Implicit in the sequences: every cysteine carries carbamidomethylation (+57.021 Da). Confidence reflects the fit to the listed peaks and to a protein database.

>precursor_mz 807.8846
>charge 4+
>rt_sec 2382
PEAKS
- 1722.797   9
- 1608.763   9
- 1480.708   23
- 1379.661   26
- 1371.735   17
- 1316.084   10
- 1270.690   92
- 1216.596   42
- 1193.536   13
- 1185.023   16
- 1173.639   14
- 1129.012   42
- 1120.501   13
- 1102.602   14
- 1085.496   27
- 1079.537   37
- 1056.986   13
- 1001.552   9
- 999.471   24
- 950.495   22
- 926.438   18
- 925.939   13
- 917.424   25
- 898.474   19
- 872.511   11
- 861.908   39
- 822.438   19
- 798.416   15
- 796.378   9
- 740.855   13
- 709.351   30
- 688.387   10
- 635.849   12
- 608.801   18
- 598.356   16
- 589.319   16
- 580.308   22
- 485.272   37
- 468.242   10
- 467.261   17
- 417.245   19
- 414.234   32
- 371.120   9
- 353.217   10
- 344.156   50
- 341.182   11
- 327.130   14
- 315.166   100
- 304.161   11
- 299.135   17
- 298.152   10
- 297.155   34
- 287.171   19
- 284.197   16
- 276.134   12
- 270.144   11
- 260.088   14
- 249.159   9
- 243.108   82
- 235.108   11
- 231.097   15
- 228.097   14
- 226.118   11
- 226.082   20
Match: NSLVAIGSTESGDFQNQTYHEQIEYLER (prob. 99%)
Formula: C139H210N38O51
Share of listed intensity explained: 73%
Residues the ladder does not order: N1-L3, G7-T9, E27-R28
Labelled peaks:
* 315.166 = b3
* 243.108 = internal QN
* 344.156 = internal NQT
* 1129.012 = y18^2
* 1216.596 = y9
* 861.908 = y13^2
* 485.272 = b5
* 1079.537 = y8
* 297.155 = b3-H2O
* 414.234 = b4
* 709.351 = y5
* 1085.496 = y17^2
* 1379.661 = y10
* 917.424 = y14-NH3^2
* 999.471 = y15^2
* 1480.708 = y11
* 580.308 = y4
* 950.495 = y7
* 822.438 = y6
* 287.171 = a3
* 417.245 = y3
* 926.438 = y14^2 iso1
* 608.801 = y9^2
* 467.261 = b5-H2O
* 284.197 = internal LVA
* 598.356 = b6
* 1185.023 = y19-NH3^2
* 231.097 = internal TE
* 260.088 = internal SGD
* 1120.501 = y18-NH3^2
* 925.939 = y14^2
* 740.855 = y11^2
* 1056.986 = y16^2
* 1193.536 = y19^2
* 276.134 = internal FQ
* 304.161 = y2
* 468.242 = b5-NH3
* 1316.084 = y22^2
* 1722.797 = y13
* 796.378 = y12-NH3^2
* 1608.763 = y12

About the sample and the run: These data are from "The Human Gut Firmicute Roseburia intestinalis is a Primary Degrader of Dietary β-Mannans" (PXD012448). Origin (species): Roseburia intestinalis L1-82. Recorded for this sample: strain: L1-82; genome: PRJNA30005; medium: YCFA with 0.5% glucose; time: mid-exponential phase. Cleaved with trypsin. Data were collected with HCD fragmentation on Q Exactive.